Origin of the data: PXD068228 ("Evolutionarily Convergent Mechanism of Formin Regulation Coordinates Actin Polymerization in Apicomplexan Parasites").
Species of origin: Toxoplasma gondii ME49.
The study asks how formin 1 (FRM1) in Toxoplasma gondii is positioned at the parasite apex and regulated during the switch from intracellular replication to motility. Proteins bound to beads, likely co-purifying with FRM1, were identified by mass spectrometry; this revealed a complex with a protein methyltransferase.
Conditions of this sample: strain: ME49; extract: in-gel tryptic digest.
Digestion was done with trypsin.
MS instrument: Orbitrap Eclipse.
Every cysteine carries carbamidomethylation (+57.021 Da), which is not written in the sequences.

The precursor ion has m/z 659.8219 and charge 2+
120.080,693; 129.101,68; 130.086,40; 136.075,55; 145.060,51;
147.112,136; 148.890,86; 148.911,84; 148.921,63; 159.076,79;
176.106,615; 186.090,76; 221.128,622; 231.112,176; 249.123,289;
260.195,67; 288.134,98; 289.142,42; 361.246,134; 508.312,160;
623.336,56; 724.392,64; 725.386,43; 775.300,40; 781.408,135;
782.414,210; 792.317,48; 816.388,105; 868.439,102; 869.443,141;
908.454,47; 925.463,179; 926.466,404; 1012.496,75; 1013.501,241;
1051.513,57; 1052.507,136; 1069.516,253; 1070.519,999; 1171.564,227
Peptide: FTGSVMPSTYTK
Confidence: 90%
PTMs: none
Formula: C59H91N13O19S
Calculated mass: 1317.6275 Da
Source protein: guanylate cyclase (TGME49_254370, S8GT16)
Species: Toxoplasma gondii
Neutral mass: 1317.629 Da
Stretches of unproven order: V5-T11
Marked peaks: immonium F = 120.080 | y1-H2O = 129.101 | y1-NH3 = 130.086 | immonium Y = 136.075 | GS internal = 145.060 | y1 = 147.112 | TG internal = 159.076 | a2 = 221.128 | b2-H2O = 231.112 | b2 = 249.123 | b3-H2O = 288.134 | y8-H2O = 908.454 | y8 = 926.466 | y9 = 1013.501 | y10-H2O = 1052.507 | y10 = 1070.519 | y11 = 1171.564